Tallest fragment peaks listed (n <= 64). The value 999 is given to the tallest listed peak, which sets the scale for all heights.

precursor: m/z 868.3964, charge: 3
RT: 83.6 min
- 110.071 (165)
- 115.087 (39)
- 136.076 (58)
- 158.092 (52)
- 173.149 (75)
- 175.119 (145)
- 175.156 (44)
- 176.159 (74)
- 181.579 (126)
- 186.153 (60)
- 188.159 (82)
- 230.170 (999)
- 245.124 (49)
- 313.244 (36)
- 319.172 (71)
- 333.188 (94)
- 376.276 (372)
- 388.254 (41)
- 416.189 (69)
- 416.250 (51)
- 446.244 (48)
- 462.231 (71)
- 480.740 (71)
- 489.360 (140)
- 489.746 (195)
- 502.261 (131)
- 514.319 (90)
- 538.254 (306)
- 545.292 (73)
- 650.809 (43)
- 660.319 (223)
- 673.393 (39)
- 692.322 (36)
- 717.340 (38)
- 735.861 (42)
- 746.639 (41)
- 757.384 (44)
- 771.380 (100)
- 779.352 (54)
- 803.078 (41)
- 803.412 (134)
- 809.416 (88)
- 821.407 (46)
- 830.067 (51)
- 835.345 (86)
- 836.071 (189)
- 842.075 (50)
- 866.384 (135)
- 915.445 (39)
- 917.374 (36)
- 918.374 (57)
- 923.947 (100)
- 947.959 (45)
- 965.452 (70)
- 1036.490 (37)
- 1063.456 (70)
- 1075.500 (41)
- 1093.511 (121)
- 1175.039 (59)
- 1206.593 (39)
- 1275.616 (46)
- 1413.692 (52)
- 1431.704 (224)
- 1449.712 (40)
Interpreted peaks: {"y1": 376.276, "b2": 446.244, "b5": 835.345, "b7": 1063.456, "cleaved tag": 230.170}
Peptide call: [TMT6plex]-SENC[Carbamidomethyl]DIDMNK[TMT6plex]LDS[Phospho]S[Phospho]K[TMT6plex], probability 90%
Molecular formula: C92[13C]12H176N23[15N]3O42P2S2; Monoisotopic mass: 2602.1666 Da; Explained intensity: 25%; Cleavages seen: 4 of 14; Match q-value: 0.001; Observed mass: 2602.167 Da; Residues the ladder does not order: S1-E2, N3-D5, I6-D7, M8-S14

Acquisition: The biological source of the sample is Plasmodium falciparum 3D7. Saponin-lysed schizont pellets, urea lysis, LysC/trypsin digestion, TMT10plex labelling and pooling, SMOAC (TiO2 then Fe-NTA) phosphopeptide enrichment, basic reversed-phase fractionation; Orbitrap Eclipse with HCD MS2 or SPS-MS3 acquisition. Sample details: strain: 3D7 DiCre PP7-HA:loxP; material: schizonts (saponin-lysed parasite pellet); medium: RPMI 1640 with Albumax II in human erythrocytes; extract: SMOAC phosphopeptide enrichment, basic reversed-phase fractionation; tmt channels: vehicle (DMSO) vs rapamycin-induced PP7 disruption, 5 each; fraction: fraction 4. Digested with trypsin. Setup: Orbitrap Eclipse, HCD.